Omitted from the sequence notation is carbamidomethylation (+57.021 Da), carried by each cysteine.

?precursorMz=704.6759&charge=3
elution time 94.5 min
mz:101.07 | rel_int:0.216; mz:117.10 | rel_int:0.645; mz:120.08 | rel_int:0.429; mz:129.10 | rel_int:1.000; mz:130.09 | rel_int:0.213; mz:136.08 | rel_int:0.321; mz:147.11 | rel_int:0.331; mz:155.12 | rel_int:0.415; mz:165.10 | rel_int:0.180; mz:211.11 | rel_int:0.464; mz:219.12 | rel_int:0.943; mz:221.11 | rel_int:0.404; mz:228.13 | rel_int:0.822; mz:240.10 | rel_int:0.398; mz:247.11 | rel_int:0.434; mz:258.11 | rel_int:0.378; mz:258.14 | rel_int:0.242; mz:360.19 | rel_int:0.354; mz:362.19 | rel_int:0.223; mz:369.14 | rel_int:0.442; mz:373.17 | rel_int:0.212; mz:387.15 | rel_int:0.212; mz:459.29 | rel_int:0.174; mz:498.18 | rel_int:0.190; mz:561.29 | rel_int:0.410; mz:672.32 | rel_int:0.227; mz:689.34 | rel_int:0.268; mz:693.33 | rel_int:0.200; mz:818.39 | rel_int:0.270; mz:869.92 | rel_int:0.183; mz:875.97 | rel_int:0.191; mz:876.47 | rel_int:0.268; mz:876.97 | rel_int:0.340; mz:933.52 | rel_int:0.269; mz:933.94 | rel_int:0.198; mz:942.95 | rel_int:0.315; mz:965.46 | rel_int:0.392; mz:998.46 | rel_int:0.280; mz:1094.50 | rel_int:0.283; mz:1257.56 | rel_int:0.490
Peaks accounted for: y1+ +K at 147.11; y5+ at 561.29; y6+ +Q at 689.34; y7+ +E at 818.39; y8+ +F at 965.46; y9+ +E at 1094.50; y10+ +Y at 1257.56; y11++ +K at 693.33; y15++ at 942.95; b2+ +VQ at 228.13; y1-H2O+ at 129.10; y1-NH3+ at 130.09; y2-H2O+ at 258.14; y3-H2O+ at 373.17; y6-NH3+ at 672.32; y14-NH3++ at 869.92; y15-H2O++ at 933.94; y16-NH3++ at 998.46; b2-NH3+ at 211.11; QE-H2O internal at 240.10; QE internal at 258.11; EQE-H2O internal at 369.14; EQE internal at 387.15; imm Q at 101.07; imm F at 120.08; imm Y at 136.08
Sequence: VQEQELKYEFEQGLS[Formyl]EK, 90%
Mods: formylation on S15; Molecular formula: C93H142N22O34; Explained intensity: 65%; Bonds covered: 9 of 16; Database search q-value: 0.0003; Protein match: MICOS complex subunit Mic60 (Immt, Q8CAQ8); Protein positions: 499-515; Neutral mass: 2111.006 Da; Residues the ladder does not order: V1-Q2, E3-L6, G13-E16

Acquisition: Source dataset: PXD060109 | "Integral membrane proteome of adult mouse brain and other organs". The biological source of the sample is Mus musculus. Digested with trypsin.